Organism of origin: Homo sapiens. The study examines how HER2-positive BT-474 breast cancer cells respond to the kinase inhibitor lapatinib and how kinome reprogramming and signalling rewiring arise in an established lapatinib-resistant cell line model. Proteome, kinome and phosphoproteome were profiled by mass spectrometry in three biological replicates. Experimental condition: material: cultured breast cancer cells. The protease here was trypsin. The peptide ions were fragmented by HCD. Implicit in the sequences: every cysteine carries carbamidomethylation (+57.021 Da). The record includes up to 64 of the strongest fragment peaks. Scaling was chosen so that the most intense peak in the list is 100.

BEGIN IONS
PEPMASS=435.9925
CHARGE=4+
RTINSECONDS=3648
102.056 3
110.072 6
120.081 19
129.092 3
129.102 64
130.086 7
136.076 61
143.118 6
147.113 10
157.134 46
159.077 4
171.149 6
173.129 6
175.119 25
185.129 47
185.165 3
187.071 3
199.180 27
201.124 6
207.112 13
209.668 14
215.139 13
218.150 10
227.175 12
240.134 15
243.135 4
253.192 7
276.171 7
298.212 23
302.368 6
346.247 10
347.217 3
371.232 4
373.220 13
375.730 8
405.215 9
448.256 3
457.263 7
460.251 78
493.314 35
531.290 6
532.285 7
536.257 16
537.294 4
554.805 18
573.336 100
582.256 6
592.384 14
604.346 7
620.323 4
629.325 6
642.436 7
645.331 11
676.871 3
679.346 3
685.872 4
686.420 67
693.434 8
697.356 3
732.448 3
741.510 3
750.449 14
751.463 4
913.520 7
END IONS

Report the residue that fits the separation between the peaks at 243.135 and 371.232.
The interval measures 128.097 and matches lysine (K), residue mass 128.095.

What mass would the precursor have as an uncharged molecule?
1739.941 Da. Working: subtract the proton mass 1.00728 from the m/z, then multiply by 4.

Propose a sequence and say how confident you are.
- LEKIGEGTYGTVFKAK | 0.99

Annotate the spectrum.
102.056 = imm(E), 120.081 = imm(F), 129.102 = y1-H2O, 130.086 = y1-NH3, 136.076 = imm(Y), 147.113 = y1, 201.124 = y2-NH3, 215.139 = a2, 218.150 = y2, 243.135 = b2, 346.247 = y3, 347.217 = y6^2, 371.232 = b3, 375.730 = y7^2, 405.215 = int GTVF, 448.256 = y8-H2O^2, 457.263 = y8^2, 493.314 = y4, 532.285 = b15^3, 592.384 = y5, 620.323 = y12-H2O^2, 629.325 = y12^2, 676.871 = y13-H2O^2, 685.872 = y13^2, 693.434 = y6, 732.448 = y7-H2O, 750.449 = y7, 913.520 = y8

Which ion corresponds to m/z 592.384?
The ion at m/z 592.384 is y5, corresponding to the last 5 residues (VFKAK), charge 1+.

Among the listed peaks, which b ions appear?
b2, b3 and b15.

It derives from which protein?
Cyclin-dependent kinase 5 (CDK5, Q00535), residues 7 to 22.